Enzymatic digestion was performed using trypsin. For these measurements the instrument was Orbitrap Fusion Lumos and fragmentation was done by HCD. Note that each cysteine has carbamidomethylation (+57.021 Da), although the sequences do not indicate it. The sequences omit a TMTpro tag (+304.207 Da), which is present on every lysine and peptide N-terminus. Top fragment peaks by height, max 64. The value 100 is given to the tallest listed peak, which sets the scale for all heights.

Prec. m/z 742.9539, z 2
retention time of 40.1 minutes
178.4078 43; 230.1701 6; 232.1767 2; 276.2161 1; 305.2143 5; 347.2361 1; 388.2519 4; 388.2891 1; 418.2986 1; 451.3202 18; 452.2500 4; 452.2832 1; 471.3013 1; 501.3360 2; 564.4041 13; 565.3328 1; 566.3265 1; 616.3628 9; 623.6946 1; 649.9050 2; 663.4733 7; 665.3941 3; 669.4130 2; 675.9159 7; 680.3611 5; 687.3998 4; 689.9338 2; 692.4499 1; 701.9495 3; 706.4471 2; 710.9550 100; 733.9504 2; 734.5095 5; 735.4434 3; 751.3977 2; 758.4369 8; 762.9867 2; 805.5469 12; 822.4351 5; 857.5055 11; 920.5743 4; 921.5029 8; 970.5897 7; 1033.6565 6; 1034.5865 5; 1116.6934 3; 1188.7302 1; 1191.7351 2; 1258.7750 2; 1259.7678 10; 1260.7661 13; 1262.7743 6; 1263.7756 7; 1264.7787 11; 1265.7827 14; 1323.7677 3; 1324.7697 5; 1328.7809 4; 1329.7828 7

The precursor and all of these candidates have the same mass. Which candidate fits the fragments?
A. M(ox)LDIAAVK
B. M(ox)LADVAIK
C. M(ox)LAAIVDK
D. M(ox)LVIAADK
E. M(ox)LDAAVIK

Choice E (M(ox)LDAAVIK). Compare the matched b and y ions: 9 for A, 10 for B, 6 for C, 6 for D and 14 for E.

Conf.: secure
Fragment assignments: 451.32 (y1 +K), 564.40 (y2 +I), 663.47 (y3 +V), 734.51 (y4 +A), 805.55 (y5 +A), 920.57 (y6 +D), 1033.66 (y7 +L), 452.25 (b1 +M(ox)), 565.33 (b2 +L), 680.36 (b3 +D), 751.40 (b4 +A), 822.44 (b5 +A), 921.50 (b6 +V), 1034.59 (b7 +I), 501.34 (b2-64), 616.36 (b3-64), 687.40 (b4-64), 758.44 (b5-64), 857.51 (b6-64), 970.59 (b7-64), 710.96 (precursor-64^2), 733.95 (precursor-18^2), 305.21 (whole tag)